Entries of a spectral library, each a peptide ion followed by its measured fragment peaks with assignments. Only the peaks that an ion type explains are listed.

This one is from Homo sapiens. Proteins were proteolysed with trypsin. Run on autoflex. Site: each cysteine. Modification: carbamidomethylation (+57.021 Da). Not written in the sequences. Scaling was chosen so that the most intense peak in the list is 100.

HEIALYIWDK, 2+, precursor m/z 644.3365
262.137 : 52 "y2",
267.108 : 73 "b2",
380.191 : 33 "b3",
448.214 : 37 "y3",
451.225 : 53 "b4",
561.305 : 72 "y4",
564.304 : 49 "b5",
724.373 : 25 "y5",
727.371 : 100 "b6",
840.450 : 76 "b7",
908.480 : 41 "y7",
1021.579 : 25 "y8"
Match confidence: very high, 99%

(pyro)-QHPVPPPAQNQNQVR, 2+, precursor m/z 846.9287
249.095 : 36 "b2",
445.219 : 100 "b4",
542.270 : 7 "b5",
576.296 : 8 "y10^2",
624.821 : 90 "y11^2",
674.356 : 12 "y12^2",
722.883 : 16 "y13^2",
807.411 : 6 "b8",
957.474 : 7 "y8",
1054.534 : 9 "y9",
1055.536 : 11 "y9 iso1",
1248.637 : 76 "y11"
Match confidence: very high, 99%

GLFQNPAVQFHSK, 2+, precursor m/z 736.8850
318.183 : 6 "b3",
390.176 : 5 "int. FQN",
446.242 : 4 "b4",
505.753 : 5 "y9-17^2",
518.271 : 14 "y4",
532.283 : 14 "a5",
560.278 : 20 "b5",
569.779 : 12 "y10-17^2",
578.295 : 9 "y10^2",
629.297 : 6 "y5-17",
639.336 : 23 "b6-18",
646.330 : 26 "y5",
651.831 : 11 "y11^2",
652.334 : 13 "y11^2 iso1",
711.341 : 5 "b7-17",
728.367 : 7 "b7",
745.388 : 13 "y6",
816.431 : 8 "y7",
827.449 : 5 "b8",
895.483 : 5 "y8-18",
913.488 : 100 "y8",
1027.526 : 33 "y9",
1138.558 : 13 "y10-17"
Match confidence: very high, 99%

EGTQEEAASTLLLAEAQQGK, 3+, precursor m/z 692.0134
314.181 : 13 "y3-18",
332.190 : 12 "y3",
398.171 : 8 "b4-18",
416.182 : 13 "b4",
479.269 : 8 "y9^2",
531.288 : 32 "y5",
545.217 : 23 "b5",
660.327 : 46 "y6",
713.358 : 10 "y7-18",
727.279 : 16 "b7-18",
731.368 : 100 "y7",
745.297 : 9 "b7",
798.326 : 14 "b8-18",
816.331 : 19 "b8",
826.435 : 10 "y8-18",
844.448 : 89 "y8",
885.348 : 13 "b9-18",
957.538 : 26 "y9",
986.406 : 32 "b10-18",
1004.418 : 10 "b10",
1099.480 : 11 "b11-18",
1117.494 : 8 "b11",
1230.584 : 10 "b12"
Match confidence: very high, 99%